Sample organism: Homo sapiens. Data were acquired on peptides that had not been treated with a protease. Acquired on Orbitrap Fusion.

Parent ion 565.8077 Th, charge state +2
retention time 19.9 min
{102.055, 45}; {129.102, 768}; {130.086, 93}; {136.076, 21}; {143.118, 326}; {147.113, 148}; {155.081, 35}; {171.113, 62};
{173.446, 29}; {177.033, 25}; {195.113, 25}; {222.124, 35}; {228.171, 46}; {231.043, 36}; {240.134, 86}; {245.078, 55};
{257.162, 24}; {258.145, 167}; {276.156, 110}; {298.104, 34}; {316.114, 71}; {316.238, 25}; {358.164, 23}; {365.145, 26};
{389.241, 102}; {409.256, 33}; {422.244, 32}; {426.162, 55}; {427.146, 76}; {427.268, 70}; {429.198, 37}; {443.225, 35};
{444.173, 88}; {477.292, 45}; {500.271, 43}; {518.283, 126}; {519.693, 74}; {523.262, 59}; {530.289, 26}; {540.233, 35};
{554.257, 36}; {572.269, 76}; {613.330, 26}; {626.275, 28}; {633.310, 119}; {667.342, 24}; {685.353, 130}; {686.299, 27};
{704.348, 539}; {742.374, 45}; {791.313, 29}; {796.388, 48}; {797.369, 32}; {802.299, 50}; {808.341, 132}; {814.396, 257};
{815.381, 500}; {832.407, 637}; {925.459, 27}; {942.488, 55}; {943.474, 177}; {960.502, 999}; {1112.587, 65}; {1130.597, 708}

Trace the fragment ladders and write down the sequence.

The uncharged mass of the precursor at m/z 565.8077 (2+) is 1129.601 Da.

y series from the C-terminal end, starting value H2O + H+ (19.018):
y1 147.113: +128.095 = K
y2 276.156: +129.043 = E
y3 389.241: +113.085 = L/I
y4 518.283: +129.042 = E
y5 633.310: +115.027 = D
y6 704.348: +71.038 = A
y7 832.407: +128.059 = Q
y8 960.502: +128.095 = K
Taking the last y ion from MH+ leaves 170.11 = possibly A + V, or G + L/I

The b series is read from the N-terminus and starts from a proton (1.007):
b2 171.113: +170.106 = possibly A + V, or G + L/I
b4 427.268: +256.155 = possibly K + Q
b? 613.330: +186.062 = possibly W, or A + D, or E + G
b? 742.374: +129.044 = E
From the end of the b ladder to the whole peptide (MH+, less water): 370.22 = a stretch of undetermined residues

What the steps support is [170.106 Da]KQADELEK; they leave the rest open. Any L could be I.

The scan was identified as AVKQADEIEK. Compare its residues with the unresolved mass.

Gap 170.106 -> AV (170.106)
Calculated mass 1129.598 Da; observed 1129.601 Da.

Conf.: almost certain, 99%
Assigned peaks: 102.055 = imm. E, 129.102 = y1-18, 130.086 = y1-17, 143.118 = a2, 147.113 = y1, 171.113 = b2, 228.171 = int(VK), 245.078 = int(DE), 257.162 = int(KQ), 258.145 = y2-18, 276.156 = y2, 298.104 = int(ADE-18), 316.114 = int(ADE), 358.164 = int(DEI), 389.241 = y3, 409.256 = b4-18, 427.268 = b4, 429.198 = int(ADEI), 443.225 = int(KQAD), 444.173 = int(QADE), 500.271 = y4-18, 518.283 = y4, 530.289 = y9^2+, 613.330 = b6, 633.310 = y5, 704.348 = y6, 742.374 = b7, 814.396 = y7-18, 815.381 = y7-17, 832.407 = y7, 942.488 = y8-18, 943.474 = y8-17, 960.502 = y8